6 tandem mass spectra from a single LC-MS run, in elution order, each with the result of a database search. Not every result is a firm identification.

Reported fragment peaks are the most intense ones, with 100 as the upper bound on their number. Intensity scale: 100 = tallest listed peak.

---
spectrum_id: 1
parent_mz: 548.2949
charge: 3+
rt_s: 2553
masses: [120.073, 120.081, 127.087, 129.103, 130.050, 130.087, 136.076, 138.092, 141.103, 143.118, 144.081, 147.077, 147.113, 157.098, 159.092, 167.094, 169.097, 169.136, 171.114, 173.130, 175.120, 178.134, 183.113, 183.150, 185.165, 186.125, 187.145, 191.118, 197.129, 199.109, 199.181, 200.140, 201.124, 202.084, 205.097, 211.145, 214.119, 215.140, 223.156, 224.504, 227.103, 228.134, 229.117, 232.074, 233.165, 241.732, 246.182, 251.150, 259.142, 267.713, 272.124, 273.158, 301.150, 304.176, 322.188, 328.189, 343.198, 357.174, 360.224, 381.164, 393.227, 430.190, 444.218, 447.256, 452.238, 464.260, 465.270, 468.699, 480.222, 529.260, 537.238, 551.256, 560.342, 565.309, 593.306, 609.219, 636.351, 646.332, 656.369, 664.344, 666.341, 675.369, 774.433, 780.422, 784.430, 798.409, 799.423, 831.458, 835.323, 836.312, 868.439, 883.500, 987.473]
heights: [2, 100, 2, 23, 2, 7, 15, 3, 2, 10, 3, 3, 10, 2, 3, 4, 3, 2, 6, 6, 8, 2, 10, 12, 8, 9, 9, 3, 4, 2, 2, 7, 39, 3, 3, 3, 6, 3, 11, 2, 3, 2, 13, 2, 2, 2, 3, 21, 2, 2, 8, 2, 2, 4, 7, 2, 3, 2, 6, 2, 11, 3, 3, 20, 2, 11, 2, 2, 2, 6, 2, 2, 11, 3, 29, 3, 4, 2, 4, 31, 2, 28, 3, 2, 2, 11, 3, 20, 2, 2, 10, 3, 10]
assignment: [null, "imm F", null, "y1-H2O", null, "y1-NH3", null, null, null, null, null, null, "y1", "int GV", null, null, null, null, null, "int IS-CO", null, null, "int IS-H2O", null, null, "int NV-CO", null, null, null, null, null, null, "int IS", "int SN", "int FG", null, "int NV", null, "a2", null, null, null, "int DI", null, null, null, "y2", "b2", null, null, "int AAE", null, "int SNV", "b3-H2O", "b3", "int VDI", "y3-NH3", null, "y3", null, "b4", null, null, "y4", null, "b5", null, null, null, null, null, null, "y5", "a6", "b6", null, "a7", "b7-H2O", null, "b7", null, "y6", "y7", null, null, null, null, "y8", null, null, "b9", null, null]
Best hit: HLAAAEAFGVDISNVK with an M+1 precursor
ID confidence: confident

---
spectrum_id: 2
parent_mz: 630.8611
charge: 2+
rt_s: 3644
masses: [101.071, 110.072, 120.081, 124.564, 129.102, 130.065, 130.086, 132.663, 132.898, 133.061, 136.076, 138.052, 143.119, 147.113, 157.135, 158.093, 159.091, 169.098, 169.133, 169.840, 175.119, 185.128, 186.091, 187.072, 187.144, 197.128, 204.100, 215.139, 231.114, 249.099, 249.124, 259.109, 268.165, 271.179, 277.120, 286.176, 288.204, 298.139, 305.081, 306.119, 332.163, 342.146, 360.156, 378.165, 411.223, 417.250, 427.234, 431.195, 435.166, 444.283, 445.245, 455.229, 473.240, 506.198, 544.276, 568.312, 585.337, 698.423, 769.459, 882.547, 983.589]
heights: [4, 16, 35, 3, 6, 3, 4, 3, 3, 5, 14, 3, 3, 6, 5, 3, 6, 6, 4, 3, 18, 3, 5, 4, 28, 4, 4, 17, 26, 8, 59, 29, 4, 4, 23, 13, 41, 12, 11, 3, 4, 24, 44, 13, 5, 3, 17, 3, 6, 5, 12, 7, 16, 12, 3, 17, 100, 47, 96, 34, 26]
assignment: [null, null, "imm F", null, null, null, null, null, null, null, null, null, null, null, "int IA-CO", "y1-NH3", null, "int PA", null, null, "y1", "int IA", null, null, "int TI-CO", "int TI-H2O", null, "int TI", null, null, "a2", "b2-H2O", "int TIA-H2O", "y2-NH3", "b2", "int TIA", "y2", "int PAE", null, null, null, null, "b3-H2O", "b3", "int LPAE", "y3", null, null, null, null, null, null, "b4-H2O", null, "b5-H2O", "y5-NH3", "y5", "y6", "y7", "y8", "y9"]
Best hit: EFTIALPAEIR with an M+1 precursor
ID confidence: confident

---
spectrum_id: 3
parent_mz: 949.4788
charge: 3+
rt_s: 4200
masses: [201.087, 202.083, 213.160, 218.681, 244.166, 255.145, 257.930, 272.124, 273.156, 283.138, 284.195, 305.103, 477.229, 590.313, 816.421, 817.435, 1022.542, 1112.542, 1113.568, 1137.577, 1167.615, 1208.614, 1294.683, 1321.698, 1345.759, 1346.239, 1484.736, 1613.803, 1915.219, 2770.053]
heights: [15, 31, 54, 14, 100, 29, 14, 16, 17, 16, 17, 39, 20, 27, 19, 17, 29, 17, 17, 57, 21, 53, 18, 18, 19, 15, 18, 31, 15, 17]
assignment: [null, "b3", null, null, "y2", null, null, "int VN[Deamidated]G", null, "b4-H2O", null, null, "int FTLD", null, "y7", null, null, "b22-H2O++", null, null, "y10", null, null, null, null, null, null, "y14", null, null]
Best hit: GGSVN[Deamidated]GFTLDQGVGEFILTHPNM[Oxidation]TIPK
ID confidence: doubtful
Other candidates: GGSVNGFTLDQGVGEFILTHPNM[Oxidation]TIPK with an M+1 precursor [doubtful]

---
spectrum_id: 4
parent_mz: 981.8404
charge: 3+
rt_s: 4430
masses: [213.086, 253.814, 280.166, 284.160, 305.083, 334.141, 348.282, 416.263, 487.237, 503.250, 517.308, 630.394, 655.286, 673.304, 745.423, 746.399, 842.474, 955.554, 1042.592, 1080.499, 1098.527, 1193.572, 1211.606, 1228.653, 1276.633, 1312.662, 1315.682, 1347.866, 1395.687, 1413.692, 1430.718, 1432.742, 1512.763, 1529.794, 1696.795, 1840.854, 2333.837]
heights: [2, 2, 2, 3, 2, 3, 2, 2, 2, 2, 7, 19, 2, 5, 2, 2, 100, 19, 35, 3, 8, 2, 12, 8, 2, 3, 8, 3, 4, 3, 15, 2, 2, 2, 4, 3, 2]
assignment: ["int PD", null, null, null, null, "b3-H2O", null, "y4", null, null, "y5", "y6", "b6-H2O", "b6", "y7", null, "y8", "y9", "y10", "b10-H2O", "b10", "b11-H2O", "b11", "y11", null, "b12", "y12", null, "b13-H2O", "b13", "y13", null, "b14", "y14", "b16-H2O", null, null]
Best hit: STYPSHPNLTITTVDSWSLPDLTGALR with an M+1 precursor
ID confidence: confident

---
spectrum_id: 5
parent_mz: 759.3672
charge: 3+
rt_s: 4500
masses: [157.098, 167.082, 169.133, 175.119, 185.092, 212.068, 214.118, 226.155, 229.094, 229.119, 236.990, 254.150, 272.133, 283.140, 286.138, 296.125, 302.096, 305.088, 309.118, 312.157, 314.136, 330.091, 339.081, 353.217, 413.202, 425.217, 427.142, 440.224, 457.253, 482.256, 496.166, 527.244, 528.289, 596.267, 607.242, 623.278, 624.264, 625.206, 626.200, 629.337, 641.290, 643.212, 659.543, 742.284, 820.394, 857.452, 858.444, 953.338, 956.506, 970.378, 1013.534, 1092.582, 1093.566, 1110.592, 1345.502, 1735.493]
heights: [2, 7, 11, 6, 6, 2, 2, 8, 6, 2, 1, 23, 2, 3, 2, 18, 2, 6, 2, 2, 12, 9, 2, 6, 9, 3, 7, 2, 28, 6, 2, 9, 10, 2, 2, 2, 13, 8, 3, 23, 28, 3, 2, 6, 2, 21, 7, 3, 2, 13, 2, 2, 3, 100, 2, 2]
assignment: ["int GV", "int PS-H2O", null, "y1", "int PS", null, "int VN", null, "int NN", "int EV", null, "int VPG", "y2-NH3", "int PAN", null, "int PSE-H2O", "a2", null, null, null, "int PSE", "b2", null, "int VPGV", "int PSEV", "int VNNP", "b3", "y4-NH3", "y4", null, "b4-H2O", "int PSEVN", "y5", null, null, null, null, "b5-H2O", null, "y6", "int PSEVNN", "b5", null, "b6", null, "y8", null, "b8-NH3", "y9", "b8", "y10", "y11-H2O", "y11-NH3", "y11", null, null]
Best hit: C[Pyro-carbamidomethyl]WPSEVNNPVPGVVETAPANR
ID confidence: leaning

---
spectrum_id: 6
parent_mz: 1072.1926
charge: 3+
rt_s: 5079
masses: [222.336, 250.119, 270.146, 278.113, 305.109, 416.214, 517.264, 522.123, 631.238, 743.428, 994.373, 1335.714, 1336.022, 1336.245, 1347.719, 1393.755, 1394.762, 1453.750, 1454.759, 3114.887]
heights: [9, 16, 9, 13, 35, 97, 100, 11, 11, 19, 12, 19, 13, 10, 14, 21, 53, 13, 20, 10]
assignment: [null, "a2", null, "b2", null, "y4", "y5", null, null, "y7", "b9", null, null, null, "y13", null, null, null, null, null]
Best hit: NYDGDVQSDIVAQGFGSLGLM[Oxidation]TSVLITPDGK with an M+1 precursor
ID confidence: tentative
Other candidates: NYDGDVQSDIVAQ[Deamidated]GFGSLGLM[Oxidation]TSVLITPDGK [doubtful]

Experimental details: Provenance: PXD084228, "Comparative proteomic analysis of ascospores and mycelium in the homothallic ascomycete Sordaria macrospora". Organism of origin: Sordaria macrospora. Sample conditions: genotype: wild type; medium: SWG medium. Digested with trypsin. These are HCD spectra acquired on Q Exactive HF.